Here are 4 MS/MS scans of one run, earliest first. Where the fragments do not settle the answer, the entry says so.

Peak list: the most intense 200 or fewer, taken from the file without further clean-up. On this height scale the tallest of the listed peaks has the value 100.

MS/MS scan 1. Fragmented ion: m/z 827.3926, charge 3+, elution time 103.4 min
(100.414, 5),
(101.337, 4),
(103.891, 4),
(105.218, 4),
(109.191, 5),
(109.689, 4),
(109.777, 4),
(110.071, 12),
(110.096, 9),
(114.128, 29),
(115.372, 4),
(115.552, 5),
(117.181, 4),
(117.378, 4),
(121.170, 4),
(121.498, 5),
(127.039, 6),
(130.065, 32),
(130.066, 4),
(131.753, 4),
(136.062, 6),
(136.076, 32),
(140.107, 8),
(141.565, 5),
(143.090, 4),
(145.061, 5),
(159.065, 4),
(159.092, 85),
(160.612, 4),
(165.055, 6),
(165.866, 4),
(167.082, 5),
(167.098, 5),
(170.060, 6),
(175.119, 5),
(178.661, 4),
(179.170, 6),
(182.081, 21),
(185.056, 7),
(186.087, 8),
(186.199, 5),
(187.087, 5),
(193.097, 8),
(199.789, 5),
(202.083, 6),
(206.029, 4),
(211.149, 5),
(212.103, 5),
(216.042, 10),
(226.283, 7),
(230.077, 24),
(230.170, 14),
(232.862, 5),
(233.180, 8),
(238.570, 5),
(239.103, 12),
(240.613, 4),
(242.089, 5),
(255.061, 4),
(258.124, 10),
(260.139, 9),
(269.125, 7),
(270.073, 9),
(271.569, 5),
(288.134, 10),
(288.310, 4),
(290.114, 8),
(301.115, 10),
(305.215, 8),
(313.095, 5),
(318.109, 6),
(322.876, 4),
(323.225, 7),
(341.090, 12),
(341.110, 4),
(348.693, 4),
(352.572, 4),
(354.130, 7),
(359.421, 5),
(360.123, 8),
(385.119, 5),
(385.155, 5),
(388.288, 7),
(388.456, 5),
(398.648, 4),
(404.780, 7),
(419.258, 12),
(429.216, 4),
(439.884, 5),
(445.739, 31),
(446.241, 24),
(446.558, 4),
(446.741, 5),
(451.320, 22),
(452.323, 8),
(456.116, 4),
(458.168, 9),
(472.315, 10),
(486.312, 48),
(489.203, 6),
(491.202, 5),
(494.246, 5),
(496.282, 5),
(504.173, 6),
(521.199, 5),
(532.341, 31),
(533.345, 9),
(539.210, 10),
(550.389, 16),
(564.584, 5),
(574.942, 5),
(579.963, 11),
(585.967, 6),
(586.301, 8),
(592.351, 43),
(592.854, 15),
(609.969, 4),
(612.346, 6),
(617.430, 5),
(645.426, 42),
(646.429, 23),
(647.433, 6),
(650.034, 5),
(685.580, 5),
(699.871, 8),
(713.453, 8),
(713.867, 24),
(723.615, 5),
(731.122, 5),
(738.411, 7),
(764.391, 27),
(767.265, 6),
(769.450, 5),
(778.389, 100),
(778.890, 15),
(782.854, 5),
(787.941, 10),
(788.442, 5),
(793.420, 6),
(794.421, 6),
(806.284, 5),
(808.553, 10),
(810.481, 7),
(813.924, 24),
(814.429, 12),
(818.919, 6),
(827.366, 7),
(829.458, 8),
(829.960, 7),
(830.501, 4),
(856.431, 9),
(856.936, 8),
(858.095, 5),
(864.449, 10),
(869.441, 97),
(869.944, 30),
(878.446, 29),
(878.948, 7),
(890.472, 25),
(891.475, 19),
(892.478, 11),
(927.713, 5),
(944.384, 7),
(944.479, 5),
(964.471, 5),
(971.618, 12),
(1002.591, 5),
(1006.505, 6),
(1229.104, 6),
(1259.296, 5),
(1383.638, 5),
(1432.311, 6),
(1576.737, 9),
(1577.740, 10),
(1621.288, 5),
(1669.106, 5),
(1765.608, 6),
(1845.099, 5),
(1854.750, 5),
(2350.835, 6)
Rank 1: (+304.21)-AK(+304.21)YPDY(+79.97)EVTWANDGY
Match confidence: 99%
Modifications: a TMTpro tag on the N-terminus, a TMTpro tag on K2 and phosphorylation on Y6
Molecular formula: C99[13C]14H161N20[15N]4O36P
Calculated mass: 2479.1594 Da
Precursor error: -1.4 ppm
Observed mass: 2479.156 Da
Order not shown by the fragments: A1-K2, P4-D5, V8-T9, A11-N12
Assignments: 778.389: b7²⁺, 869.441: b9-H2O²⁺, 159.092: imm W, 486.312: b3²⁺, 592.351: b5²⁺, 136.076: imm Y, 869.944: b9-H2O²⁺ iso1, 878.446: b9²⁺, 713.867: b6²⁺, 230.077: int ND, 182.081: y1, 778.890: b7²⁺ iso1, 592.854: b5²⁺ iso1, 239.103: y2, 971.618: b3, 301.115: int AND, 258.124: int WA, 216.042: imm Y(ph), 288.134: int TW, 539.210: y5, 808.553: b2, 260.139: int TW-CO, 186.087: int AN, 305.215: cleaved tag, 404.780: b2²⁺, 878.948: b9²⁺ iso1, 354.130: y3, 202.083: int ND-CO, 818.919: b8-H2O²⁺, 521.199: y5-H2O, 456.116: int PDY(+79.97)

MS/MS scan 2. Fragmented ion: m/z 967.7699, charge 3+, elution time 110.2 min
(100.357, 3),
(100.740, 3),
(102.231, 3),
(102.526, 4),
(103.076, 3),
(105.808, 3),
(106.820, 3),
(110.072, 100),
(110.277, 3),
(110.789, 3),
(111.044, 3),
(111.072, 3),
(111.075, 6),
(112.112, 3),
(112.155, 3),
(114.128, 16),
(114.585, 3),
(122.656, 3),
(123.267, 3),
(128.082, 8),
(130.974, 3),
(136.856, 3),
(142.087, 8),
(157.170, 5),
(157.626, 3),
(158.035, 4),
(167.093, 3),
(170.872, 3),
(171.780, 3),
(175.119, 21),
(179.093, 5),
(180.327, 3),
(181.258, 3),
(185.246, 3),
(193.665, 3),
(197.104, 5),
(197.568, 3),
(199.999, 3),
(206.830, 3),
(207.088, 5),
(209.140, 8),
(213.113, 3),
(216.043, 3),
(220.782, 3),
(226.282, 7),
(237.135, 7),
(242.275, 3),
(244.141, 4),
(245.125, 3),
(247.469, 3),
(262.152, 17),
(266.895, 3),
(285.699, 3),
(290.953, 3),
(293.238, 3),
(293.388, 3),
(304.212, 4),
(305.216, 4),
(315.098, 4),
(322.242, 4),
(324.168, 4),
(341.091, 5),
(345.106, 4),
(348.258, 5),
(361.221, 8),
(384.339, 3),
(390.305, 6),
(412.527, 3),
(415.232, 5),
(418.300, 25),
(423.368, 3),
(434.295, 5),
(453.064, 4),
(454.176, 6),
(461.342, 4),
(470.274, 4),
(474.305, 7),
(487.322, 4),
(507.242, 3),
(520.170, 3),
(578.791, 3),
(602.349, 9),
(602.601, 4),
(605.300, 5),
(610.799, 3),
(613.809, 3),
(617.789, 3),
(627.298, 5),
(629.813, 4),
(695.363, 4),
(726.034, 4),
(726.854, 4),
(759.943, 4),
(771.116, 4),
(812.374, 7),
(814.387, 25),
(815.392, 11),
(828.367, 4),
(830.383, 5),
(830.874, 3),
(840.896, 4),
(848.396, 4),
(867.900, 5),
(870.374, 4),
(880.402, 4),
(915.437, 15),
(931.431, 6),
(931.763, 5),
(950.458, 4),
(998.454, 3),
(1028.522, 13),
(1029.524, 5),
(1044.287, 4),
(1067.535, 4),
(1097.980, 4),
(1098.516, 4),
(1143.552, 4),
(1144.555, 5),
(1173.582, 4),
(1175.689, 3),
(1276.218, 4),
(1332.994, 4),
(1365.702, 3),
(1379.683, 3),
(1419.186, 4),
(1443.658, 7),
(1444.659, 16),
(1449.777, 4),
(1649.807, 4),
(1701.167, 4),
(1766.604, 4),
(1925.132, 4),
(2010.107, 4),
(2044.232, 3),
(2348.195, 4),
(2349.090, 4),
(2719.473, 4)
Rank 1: (+304.21)-LC(+57.02)DFGSAS(+79.97)HVADNDITPY(+79.97)LVSR
Match confidence: 45%
Close rivals: (+304.21)-LC(+57.02)DFGS(+79.97)ASHVADNDITPY(+79.97)LVSR, probability 40%
The fragments leave the site open.
Observed mass: 2900.288 Da
Assignments (best match): 110.072: imm H, 814.387: y6, 418.300: b1, 175.119: y1, 262.152: y2, 915.437: y7, 1028.522: y8, 815.392: y6 iso1, 361.221: y3, 1443.658: y12, 474.305: y4, 454.176: int PY(+79.97)L, 390.305: a1, 1029.524: y8 iso1, 1144.555: y9 iso1, 244.141: y2-H2O, 305.216: cleaved tag, 1143.552: y9, 345.106: int DND, 216.043: imm Y(ph), 245.125: y2-NH3

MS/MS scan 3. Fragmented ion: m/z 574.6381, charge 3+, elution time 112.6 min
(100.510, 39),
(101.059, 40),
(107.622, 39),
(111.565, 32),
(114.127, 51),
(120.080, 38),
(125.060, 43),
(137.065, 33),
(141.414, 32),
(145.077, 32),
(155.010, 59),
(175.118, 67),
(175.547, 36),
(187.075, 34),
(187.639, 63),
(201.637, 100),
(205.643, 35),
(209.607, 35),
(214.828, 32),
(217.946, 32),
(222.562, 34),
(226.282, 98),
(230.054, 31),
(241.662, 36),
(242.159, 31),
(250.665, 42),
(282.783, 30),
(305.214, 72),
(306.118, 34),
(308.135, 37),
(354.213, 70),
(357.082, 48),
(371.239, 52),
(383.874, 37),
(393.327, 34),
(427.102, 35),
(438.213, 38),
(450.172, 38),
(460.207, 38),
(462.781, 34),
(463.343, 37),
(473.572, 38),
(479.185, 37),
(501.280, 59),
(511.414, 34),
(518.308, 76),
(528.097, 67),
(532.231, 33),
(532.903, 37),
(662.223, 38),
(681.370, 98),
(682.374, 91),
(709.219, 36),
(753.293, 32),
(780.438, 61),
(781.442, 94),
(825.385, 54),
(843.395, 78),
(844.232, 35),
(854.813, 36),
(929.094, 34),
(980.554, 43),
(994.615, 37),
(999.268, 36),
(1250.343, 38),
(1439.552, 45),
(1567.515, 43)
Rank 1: (+304.21)-PPY(+79.97)TVVYFPVR
Match confidence: 98%
Modifications: a TMTpro tag on the N-terminus and phosphorylation on Y3
Molecular formula: C75[13C]7H122N15[15N]2O21P
Calculated mass: 1720.8914 Da
Precursor error: +0.6 ppm
Observed mass: 1720.892 Da
Order not shown by the fragments: P1-Y3, P9-V10
Assignments: 681.370: y5, 843.395: b4, 518.308: y4, 305.214: cleaved tag, 354.213: y3-NH3, 175.118: y1, 780.438: y6, 501.280: y4-NH3, 825.385: b4-H2O, 371.239: y3, 980.554: y8, 120.080: imm F

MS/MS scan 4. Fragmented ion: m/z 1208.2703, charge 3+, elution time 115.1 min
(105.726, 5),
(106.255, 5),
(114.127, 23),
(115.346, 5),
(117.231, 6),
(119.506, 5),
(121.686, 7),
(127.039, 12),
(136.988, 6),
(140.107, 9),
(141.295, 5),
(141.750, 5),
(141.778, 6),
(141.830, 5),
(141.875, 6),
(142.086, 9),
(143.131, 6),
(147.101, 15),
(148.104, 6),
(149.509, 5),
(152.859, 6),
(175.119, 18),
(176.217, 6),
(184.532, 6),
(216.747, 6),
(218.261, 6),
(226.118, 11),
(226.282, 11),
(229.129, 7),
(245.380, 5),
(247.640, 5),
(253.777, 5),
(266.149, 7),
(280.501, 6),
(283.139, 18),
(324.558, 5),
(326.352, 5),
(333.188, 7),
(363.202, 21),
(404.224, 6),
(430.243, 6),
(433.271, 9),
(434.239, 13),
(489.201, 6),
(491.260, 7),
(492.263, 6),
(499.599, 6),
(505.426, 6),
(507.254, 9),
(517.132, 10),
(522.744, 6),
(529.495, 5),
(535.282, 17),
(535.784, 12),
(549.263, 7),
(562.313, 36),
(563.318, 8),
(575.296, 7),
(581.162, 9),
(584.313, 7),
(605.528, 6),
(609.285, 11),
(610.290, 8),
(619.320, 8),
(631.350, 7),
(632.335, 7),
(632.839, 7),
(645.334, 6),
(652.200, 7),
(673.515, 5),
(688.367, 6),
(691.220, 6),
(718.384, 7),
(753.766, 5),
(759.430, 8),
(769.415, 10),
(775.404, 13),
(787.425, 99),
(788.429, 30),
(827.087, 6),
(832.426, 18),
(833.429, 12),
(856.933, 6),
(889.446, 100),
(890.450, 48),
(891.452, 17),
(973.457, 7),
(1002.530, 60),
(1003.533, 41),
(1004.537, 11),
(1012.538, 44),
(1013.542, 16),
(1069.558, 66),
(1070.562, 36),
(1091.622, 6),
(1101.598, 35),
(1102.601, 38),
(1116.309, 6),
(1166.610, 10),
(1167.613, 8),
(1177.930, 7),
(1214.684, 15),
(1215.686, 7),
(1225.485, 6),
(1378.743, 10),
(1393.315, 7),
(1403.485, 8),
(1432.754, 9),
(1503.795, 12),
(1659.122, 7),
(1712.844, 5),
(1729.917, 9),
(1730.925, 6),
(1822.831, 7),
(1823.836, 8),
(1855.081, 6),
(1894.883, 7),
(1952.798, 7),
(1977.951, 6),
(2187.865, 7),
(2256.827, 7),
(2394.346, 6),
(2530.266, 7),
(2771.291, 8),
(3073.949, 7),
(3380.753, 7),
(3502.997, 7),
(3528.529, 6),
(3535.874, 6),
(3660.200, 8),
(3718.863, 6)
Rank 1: (+304.21)-QEPQPQGPPPAAGAVASY(+79.97)DYLVIGGGSGGLASAR
Match confidence: 50%
Close rivals: (+304.21)-QEPQPQGPPPAAGAVASYDY(+79.97)LVIGGGSGGLASAR, probability 45%
The fragments leave the site open.
Observed mass: 3621.789 Da
Assignments (best match): 889.446: y11, 787.425: b4, 1069.558: b7, 1002.530: y12, 890.450: y11 iso1, 1012.538: b6, 1003.533: y12 iso1, 1102.601: y13 iso1, 1070.562: b7 iso1, 562.313: b2, 1101.598: y13, 788.429: b4 iso1, 363.202: int PPPA, 832.426: y10, 283.139: int PQG, 175.119: y1, 891.452: y11 iso2, 1013.542: b6 iso1, 1214.684: y14, 775.404: y9, 434.239: int PPPAA, 833.429: y10 iso1, 226.118: int PQ, 1004.537: y12 iso2, 517.132: int ASY(+79.97)D, 1166.610: b8, 769.415: b4-H2O, 1729.917: b15, 433.271: b1, 563.318: b2 iso1, 1167.613: b8 iso1, 1823.836: y18 iso1, 759.430: a4, 266.149: int PPA, 1215.686: y14 iso1, 631.350: y7, 491.260: int PPPAAG, 333.188: y3, 1822.831: y18, 718.384: y8, 229.129: y2-NH3, 404.224: y4, 1730.925: b15 iso1

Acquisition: The sample is from Homo sapiens. Recorded for this sample: material: cultured cancer cells; medium: RPMI-1640 with 10% FBS; extract: phosphotyrosine peptide immunoprecipitation then Fe-NTA enrichment. Cleaved with trypsin. MS/MS on Orbitrap Exploris 480, fragmentation by HCD.